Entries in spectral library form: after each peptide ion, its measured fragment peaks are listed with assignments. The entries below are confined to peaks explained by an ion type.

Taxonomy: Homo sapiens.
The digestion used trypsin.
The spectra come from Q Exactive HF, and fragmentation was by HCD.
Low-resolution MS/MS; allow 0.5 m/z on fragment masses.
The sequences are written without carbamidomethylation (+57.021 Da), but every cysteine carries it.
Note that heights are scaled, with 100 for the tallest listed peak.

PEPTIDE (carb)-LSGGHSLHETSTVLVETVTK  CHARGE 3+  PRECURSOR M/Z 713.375
BEGIN PEAKS
[1306.92, 20] = y12
[1177.91, 32] = y11
[1076.78, 20] = y10
[991.79, 83] = y19 2+
[990.61, 15] = y9 isotope
[989.67, 27] = y9
[889.67, 16] = y8 isotope
[888.62, 36] = y8
[790.56, 46] = y7 isotope
[789.54, 100] = y7
[732.12, 17] = b14 2+
[695.44, 16] = b7
[677.34, 40] = y6 isotope
[676.40, 70] = y6
[675.52, 33] = b13 2+
[666.36, 22] = b13-H2O 2+
[661.54, 26] = y19 3+
[653.92, 29] = y12 2+
[617.02, 60] = b12-H2O 2+
[598.05, 22] = b17 3+
[577.38, 27] = y5
[575.36, 19] = b11 2+
[566.57, 19] = b11-H2O 2+
[539.28, 34] = y10 2+
[531.97, 35] = b10 2+
[529.94, 17] = y10-H2O 2+
[522.96, 30] = b10-H2O 2+
[481.22, 20] = b9 2+
[448.27, 23] = y4
[395.45, 18] = y7 2+
[248.21, 36] = y2
[157.12, 20] = b1
[129.20, 36] = a1 or y1-H2O
END PEAKS
Confidence in the match: 85%

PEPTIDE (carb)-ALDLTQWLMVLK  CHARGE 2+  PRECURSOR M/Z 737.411
BEGIN PEAKS
[1246.80, 24] = y10
[1132.89, 19] = y9 isotope
[1131.78, 23] = y9
[1019.63, 44] = y8 isotope
[1018.66, 85] = y8
[984.57, 13] = b8
[918.58, 26] = y7 isotope
[917.57, 34] = y7
[900.55, 19] = y7-NH3
[871.51, 19] = b7
[789.52, 43] = y6
[685.40, 12] = b6
[604.48, 13] = y5 isotope
[603.56, 39] = y5
[557.38, 27] = b5
[539.34, 23] = b5-H2O
[491.32, 24] = y4 isotope
[490.35, 75] = y4
[457.25, 13] = b4 isotope
[456.25, 33] = b4
[359.31, 33] = y3
[343.20, 100] = b3
[315.17, 22] = a3
[260.27, 30] = y2
[228.21, 39] = b2
[147.19, 29] = y1
[115.04, 13] = b1
END PEAKS
Confidence in the match: 90%